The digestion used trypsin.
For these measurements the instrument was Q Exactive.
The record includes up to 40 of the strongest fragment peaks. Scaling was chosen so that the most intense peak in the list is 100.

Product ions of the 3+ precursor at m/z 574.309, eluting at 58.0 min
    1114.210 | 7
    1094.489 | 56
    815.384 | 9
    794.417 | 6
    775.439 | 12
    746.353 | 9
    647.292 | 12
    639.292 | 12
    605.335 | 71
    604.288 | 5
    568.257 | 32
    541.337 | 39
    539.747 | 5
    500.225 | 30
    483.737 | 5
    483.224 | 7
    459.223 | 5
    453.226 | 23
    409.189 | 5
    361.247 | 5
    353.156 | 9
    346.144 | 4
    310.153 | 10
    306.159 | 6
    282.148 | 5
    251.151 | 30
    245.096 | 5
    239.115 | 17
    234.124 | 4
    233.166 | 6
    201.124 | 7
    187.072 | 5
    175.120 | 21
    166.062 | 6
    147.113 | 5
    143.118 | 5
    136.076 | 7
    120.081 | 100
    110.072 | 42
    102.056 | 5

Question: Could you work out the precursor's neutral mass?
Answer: 1719.905 Da = 3 × (m/z − 1.00728).

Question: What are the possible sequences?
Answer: THNFFVSLGIPM(+15.99)TLK, secure

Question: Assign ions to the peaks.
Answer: 110.072 -> imm(H), 120.081 -> imm(F), 147.113 -> y1, 201.124 -> internal SL, 239.115 -> b2, 245.096 -> internal PM(+15.99), 346.144 -> internal PM(+15.99)T, 353.156 -> b3, 361.247 -> y3, 409.189 -> internal NFF, 500.225 -> b4, 541.337 -> y5-CH4SO, 605.335 -> y5, 647.292 -> b5, 746.353 -> b6, 775.439 -> y7, 815.384 -> b7-H2O

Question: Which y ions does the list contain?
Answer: y1, y3, y5 and y7.

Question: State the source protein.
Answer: Iron-containing alcohol dehydrogenase (TPE_1963, S5ZP92, Treponema pedis), residues 336 to 350.

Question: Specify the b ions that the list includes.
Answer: b2, b3, b4, b5 and b6.

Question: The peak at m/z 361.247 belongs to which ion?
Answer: m/z 361.247 is y3: the last 3 residues (TLK), charge 1+.